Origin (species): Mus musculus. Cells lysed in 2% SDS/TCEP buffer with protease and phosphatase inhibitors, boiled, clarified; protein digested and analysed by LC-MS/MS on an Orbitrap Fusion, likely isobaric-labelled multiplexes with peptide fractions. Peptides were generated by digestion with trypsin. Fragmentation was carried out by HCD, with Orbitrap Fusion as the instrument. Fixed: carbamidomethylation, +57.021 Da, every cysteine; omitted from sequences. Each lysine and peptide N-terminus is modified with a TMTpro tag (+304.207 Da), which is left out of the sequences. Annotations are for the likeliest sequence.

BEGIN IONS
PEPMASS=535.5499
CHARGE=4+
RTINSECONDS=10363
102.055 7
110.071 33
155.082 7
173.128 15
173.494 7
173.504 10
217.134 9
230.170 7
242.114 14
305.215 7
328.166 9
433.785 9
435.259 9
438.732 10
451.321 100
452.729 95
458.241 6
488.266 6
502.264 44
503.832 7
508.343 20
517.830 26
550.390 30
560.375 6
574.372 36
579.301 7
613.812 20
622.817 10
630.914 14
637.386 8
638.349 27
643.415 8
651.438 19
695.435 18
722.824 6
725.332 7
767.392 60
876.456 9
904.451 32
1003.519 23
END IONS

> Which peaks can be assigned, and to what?
451.32,y1
550.39,y2
651.44,y3
638.35,b3
767.39,b4
904.45,b5
452.73,b5++
1003.52,b6
502.26,b6++
579.30,b8++
622.82,b9++
613.81,b9-H2O++
876.46,a5
155.08,PG internal
242.11,PGS internal
102.06,E immonium
110.07,H immonium
305.22,whole tag

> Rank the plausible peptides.
FADEHVPGSPFTVK 99%

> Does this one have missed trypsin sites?
No missed sites.

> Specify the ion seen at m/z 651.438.
That's y3 at m/z 651.438, in other words the last 3 residues (TVK), charge 1+.

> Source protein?
Filamin-B (Flnb, Q80X90), residues 2075 to 2088.

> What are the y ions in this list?
y1, y2 and y3.